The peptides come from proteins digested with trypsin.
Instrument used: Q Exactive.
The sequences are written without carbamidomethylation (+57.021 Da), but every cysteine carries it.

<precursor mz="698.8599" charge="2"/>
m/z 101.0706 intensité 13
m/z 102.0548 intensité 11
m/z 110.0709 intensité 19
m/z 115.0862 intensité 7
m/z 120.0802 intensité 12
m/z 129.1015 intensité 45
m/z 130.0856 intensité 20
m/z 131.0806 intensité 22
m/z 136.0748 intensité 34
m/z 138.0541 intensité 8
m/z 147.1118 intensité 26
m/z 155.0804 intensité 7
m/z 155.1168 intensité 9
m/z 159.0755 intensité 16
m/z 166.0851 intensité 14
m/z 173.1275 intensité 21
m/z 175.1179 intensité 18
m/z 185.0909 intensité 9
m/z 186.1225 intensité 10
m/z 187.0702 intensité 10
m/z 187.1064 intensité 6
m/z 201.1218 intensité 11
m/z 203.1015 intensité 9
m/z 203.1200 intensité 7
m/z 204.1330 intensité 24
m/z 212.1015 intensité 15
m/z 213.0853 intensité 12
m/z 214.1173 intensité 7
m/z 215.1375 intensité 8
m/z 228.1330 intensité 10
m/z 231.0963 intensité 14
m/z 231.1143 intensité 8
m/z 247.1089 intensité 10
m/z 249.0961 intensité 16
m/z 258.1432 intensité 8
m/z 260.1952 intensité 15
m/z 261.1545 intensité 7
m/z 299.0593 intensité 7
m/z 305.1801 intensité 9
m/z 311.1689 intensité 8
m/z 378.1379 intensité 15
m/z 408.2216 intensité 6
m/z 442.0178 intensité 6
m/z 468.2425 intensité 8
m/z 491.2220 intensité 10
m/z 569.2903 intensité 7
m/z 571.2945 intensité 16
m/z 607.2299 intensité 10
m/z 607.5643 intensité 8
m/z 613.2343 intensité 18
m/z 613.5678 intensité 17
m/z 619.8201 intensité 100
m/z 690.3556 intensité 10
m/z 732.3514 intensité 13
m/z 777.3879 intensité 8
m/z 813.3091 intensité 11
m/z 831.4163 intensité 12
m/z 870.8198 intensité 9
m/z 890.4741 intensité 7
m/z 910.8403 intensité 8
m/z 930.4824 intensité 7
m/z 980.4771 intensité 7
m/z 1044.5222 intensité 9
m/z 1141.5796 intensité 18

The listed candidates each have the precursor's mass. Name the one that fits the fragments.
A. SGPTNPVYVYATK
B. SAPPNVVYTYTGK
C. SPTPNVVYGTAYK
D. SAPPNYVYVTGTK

Result: B, SAPPNVVYTYTGK. Looking at matched b and y ions, we get 1 for A, 13 for B, 2 for C and 8 for D.

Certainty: 0.99
Peak identities: 147.11 = y1 | 204.13 = y2 | 305.18 = y3 | 468.24 = y4 | 569.29 = y5 | 732.35 = y6 | 831.42 = y7 | 930.48 = y8 | 1044.52 = y9 | 1141.58 = y10 | 571.29 = y10 2+ | 619.82 = y11 2+ | 159.08 = b2 | 129.10 = y1-H2O | 130.09 = y1-NH3 | 186.12 = y2-H2O | 187.11 = y2-NH3 | 131.08 = a2 | 228.13 = a3 | 212.10 = int. PN | 214.12 = int. NV | 311.17 = int. PNV | 408.22 = int. PPNV | 136.07 = Y immonium